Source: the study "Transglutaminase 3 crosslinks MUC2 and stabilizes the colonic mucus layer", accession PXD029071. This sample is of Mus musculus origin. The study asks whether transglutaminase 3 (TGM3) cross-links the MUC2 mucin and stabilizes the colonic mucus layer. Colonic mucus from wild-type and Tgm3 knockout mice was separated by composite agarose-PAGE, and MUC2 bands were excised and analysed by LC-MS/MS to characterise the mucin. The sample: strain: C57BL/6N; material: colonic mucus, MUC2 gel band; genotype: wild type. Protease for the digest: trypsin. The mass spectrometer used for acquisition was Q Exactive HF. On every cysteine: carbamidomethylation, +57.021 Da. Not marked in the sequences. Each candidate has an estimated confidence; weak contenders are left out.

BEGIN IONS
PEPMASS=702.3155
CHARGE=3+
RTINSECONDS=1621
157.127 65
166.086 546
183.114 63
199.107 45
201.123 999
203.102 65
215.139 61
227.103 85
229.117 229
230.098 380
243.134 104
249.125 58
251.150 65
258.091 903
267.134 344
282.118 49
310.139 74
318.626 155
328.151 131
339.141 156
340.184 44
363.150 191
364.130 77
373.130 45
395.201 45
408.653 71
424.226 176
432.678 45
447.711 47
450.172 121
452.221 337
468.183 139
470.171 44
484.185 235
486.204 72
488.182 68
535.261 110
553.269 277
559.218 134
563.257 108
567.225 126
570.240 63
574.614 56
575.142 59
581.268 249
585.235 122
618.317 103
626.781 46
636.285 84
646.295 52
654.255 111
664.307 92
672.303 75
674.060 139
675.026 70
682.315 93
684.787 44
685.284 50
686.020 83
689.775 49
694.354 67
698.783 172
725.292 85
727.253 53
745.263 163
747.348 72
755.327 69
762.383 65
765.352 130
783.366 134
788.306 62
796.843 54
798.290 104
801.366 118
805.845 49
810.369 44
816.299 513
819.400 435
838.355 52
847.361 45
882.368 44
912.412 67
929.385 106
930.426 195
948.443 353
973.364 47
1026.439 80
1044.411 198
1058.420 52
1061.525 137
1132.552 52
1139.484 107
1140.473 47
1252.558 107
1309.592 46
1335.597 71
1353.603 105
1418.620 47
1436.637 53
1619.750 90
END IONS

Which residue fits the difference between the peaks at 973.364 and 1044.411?
The gap amounts to 71.047; the matching residue is alanine (A) at residue mass 71.037.

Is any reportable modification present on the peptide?
No, none to report.

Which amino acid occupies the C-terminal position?
F (phenylalanine).

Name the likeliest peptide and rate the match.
{"DLPCPETCALEGGSHITTF": "confident, 99%"}

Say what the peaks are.
166.086  y1
201.123  a2
229.117  b2
249.125  y2-H2O
267.134  y2
282.118  GSH internal
310.139  PET-H2O internal
328.151  PET internal
339.141  GGSH internal
395.201  GSHI internal
468.183  b4-H2O
484.185  PCPE internal
486.204  b4
488.182  CPET internal
559.218  PETCA internal
585.235  PCPET internal
618.317  y5
672.303  PETCAL internal
745.263  PCPETC internal
762.383  y7
801.366  y15-H2O++
810.369  y15++
819.400  y8
930.426  y9-H2O
948.443  y9
973.364  b8
1044.411  b9
1061.525  y10
1132.552  y11
1139.484  b10-H2O
1619.750  y15

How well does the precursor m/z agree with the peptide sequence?
A theoretical m/z of 702.3153 puts the error at +0.3 ppm.

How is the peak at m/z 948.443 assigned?
The peak at m/z 948.443 is y9: the last 9 residues (EGGSHITTF), charge 1+.

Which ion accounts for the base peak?
m/z 201.123 corresponds to a2, i.e. the first 2 residues (DL), charge 1+, minus CO.

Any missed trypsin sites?
None present.